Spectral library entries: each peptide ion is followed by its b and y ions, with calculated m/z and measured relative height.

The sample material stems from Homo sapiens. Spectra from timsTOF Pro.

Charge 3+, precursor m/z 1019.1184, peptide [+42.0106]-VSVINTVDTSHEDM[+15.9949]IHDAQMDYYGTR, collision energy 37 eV
229.118 100 b2
276.167 78 y2
328.187 77 b3
441.271 11 b4
496.251 65 y4
656.361 53 b6
659.315 61 y5
755.430 41 b7
774.342 80 y6
1042.925 5 y17²⁺
1093.449 46 y18²⁺
1104.478 50 y9
1150.963 42 y19²⁺
1200.497 45 y20²⁺
1219.505 64 y10
1251.021 80 y21²⁺
1308.042 81 y22²⁺
1356.564 33 y11

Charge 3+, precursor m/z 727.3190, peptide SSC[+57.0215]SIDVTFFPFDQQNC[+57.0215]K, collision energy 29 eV
592.264 30 y9²⁺
650.245 51 b6
716.322 100 y11²⁺
749.313 48 b7
765.856 29 y12²⁺
997.430 52 b9
1003.443 13 y16²⁺
1036.452 23 y8

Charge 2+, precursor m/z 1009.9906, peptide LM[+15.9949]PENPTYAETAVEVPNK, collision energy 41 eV
358.208 32 y3
457.277 50 y4
487.222 42 b4
586.320 100 y5
601.265 59 b5
685.388 72 y6
756.425 60 y7
799.365 36 b7
857.473 88 y8
962.429 50 b8
986.515 9 y9
1033.466 68 b9
1418.716 21 y13

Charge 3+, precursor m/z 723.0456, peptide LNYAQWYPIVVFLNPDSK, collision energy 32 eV
446.225 89 y4
560.267 76 y5
590.293 91 b5
614.850 100 y11²⁺
673.352 75 y6
820.420 70 y7
919.488 50 y8
939.436 50 b7
1018.557 64 y9
1131.641 10 y10
1228.694 67 y11
1347.710 36 b11

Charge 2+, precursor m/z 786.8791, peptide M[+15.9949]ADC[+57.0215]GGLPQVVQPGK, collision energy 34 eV
219.080 60 b2
301.187 65 y3
334.107 58 b3
429.246 40 y4
494.137 31 b4
528.314 42 y5
551.159 38 b5
608.180 61 b6
627.382 27 y6
721.264 100 b7
852.494 40 y8
946.376 29 b9
1045.444 30 b10
1079.621 21 y11
1144.513 8 b11
1272.571 17 b12

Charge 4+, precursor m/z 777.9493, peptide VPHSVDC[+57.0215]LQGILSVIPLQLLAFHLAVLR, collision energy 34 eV
398.176 100 b7²⁺
454.718 62 b8²⁺
458.309 74 y4
518.748 83 b9²⁺
547.258 90 b10²⁺
571.393 56 y5
603.800 77 b11²⁺
635.315 42 b6
660.342 69 b12²⁺
703.858 73 b13²⁺
708.452 29 y6
745.964 58 y13²⁺
795.345 48 b7
802.506 75 y14²⁺
855.520 53 y7
895.556 83 y16²⁺
908.429 47 b8
952.098 44 y17²⁺
1036.488 27 b9
1037.151 97 y19²⁺
1039.641 57 y9
1093.510 37 b10
1206.594 75 b11
1280.784 21 y11

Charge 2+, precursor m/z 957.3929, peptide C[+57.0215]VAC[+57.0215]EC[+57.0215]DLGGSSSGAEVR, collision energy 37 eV
274.187 100 y2
618.321 91 y6
620.217 46 b5
705.353 84 y7
792.385 67 y8
895.274 51 b7
906.428 33 y10
1008.358 55 b8
1019.512 87 y11
1209.433 20 b11

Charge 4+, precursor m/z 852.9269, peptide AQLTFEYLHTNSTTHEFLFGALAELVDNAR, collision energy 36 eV
313.187 100 b3
344.193 63 y6²⁺
360.199 42 y3
414.235 38 b4
475.226 51 y4
574.294 25 y5
687.378 41 y6
816.421 67 y7
887.458 30 y8
937.439 32 b16²⁺
1010.974 45 b17²⁺
1067.516 35 b18²⁺
1205.079 45 b21²⁺

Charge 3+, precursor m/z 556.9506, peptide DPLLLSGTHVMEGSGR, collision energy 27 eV
326.171 44 b3
439.255 52 b4
487.230 81 y9²⁺
505.237 48 y5
515.740 68 y10²⁺
517.287 86 b10²⁺
559.256 72 y11²⁺
615.798 100 y12²⁺
636.277 44 y6
672.340 83 y13²⁺
728.882 68 y14²⁺
735.345 19 y7
777.409 76 y15²⁺